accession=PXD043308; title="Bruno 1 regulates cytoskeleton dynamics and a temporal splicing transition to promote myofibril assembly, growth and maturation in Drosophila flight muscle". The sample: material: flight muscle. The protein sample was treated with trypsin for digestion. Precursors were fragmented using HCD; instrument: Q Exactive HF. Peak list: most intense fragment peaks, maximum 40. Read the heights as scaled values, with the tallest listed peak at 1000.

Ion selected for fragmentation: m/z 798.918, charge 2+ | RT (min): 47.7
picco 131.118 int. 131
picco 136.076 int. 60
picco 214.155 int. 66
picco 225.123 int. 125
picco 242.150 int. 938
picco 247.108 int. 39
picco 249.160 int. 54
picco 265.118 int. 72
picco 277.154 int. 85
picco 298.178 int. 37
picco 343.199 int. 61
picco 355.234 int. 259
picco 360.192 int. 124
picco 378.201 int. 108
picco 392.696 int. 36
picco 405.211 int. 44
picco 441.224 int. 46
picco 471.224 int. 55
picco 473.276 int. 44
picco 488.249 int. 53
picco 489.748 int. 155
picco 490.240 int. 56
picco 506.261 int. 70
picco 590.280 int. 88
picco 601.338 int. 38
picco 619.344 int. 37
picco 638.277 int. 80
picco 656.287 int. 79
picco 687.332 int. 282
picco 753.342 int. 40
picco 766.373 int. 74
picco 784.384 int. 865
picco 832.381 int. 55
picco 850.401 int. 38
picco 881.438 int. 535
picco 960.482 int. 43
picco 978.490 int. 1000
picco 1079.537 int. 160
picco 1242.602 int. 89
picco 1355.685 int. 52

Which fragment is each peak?
136.076 immonium Y
214.155 a2
225.123 b2-17
242.150 b2
247.108 internal YT-18
249.160 internal IY-28
265.118 internal YT
277.154 internal IY
355.234 b3
360.192 internal IYT-18
378.201 internal IYT
392.696 y8(2+)
405.211 internal QIY
441.224 y9(2+)
489.748 y10(2+)
506.261 internal QIYT
590.280 y6
601.338 b5-18
619.344 b5
687.332 y7
766.373 y8-18
784.384 y8
881.438 y9
960.482 y10-18
978.490 y10
1079.537 y11
1242.602 y12
1355.685 y13

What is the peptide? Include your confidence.
* LQIYTPPPPPSGSDK 99%

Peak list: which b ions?
b2, b3 and b5.

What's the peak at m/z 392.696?
Peak at m/z 392.696, assigned y8(2+): the last 8 residues (PPPSGSDK), charge 2+.